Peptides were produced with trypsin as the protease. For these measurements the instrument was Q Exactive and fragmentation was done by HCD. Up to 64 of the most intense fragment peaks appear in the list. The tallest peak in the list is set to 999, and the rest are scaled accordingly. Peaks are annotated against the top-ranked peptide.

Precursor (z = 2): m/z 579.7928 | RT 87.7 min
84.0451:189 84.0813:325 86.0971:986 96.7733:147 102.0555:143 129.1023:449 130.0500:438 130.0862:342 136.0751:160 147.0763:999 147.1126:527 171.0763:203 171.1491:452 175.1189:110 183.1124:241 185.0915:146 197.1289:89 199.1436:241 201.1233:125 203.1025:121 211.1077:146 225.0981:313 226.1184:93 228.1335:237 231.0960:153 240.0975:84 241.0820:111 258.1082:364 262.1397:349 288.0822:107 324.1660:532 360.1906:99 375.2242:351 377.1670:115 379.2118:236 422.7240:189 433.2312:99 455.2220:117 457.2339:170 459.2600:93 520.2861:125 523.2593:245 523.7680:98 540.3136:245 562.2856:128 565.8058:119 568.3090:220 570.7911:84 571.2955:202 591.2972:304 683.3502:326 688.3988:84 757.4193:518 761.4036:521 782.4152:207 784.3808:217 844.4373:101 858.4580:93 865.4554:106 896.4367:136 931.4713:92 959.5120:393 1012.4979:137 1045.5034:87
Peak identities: imm. E-H2O 84.0451, imm. E 102.0555, y_1-NH3 130.0500, imm. Y 136.0751, y_1 147.0763, b_2 225.0981, y_2-H2O 258.1082, b_3 324.1660, internal PVY 360.1906, y_3 377.1670, b_8-H2O(2+) 433.2312, internal VPVY 459.2600, b_5 520.2861, prec-H2O(2+) 570.7911, b_6 683.3502, b_7 782.4152, b_8-H2O 865.4554
Proposed peptide: SHVPVYVTEQ
Posterior probability: 99%
Mods: none | Mass error: -0.6 ppm | Backbone bonds with an ion: 6 of 9 | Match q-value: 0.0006 | Observed mass: 1157.571 Da | Peptide ends: one end was not made by the enzyme | Order not fixed by the main ion series: S1-H2, P4-V5, T8-E9